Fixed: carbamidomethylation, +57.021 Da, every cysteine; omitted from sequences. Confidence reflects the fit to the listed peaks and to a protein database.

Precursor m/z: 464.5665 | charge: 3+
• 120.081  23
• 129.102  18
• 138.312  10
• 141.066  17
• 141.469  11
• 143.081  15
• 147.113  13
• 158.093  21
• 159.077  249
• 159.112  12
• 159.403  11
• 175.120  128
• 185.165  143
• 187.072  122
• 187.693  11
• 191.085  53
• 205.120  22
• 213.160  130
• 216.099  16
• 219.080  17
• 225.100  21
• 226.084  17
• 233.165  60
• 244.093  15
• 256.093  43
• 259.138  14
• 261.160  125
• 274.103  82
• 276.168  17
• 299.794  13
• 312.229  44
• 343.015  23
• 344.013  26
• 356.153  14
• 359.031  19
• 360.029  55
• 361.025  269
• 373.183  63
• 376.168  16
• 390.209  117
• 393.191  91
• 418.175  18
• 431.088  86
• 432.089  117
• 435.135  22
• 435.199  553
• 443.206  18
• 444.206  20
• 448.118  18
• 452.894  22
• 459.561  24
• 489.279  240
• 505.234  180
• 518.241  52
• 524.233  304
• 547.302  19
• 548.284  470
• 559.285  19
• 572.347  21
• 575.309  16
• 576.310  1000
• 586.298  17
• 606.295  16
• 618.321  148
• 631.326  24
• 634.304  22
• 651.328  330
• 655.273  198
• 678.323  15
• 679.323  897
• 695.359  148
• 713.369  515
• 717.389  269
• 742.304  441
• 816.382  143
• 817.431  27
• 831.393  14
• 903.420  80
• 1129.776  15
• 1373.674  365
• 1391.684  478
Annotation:
158.093 y1-NH3
175.120 y1
216.099 internal NT
225.100 internal HS
259.138 y2-NH3
276.168 y2
373.183 y3-NH3
390.209 y3
418.175 b3-NH3
435.199 b3
443.206 b7-H2O++
489.279 y4
548.284 b4
559.285 y5-NH3
576.310 y5
651.328 a5
679.323 b5
695.359 y6-H2O
713.369 y6
816.382 b6
903.420 b7
1391.684 parent
Proposed peptide: RYDLMHSVNTR, 99%
Matched intensity: 55% | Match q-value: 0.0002 | Source protein: Hydroxysteroid dehydrogenase-like protein 2 (LOC113494723, A0A7E5VKX6) | Organism: Trichoplusia ni | Measured neutral mass: 1390.678 Da | Residues whose order the peaks leave open: R1-D3

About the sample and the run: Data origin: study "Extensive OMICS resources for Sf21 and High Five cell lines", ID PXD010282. Organisms in this study: Spodoptera frugiperda and Trichoplusia ni. Sample details: strain: High Five; material: cells; extract: tryptic peptides, high pH reversed-phase prefractionated; method: MaxQuant Andromeda peak list, HCD FTMS. Peptides were generated by digestion with trypsin. Fragment m/z values are singly charged equivalents where a charge could be assigned, and as recorded otherwise.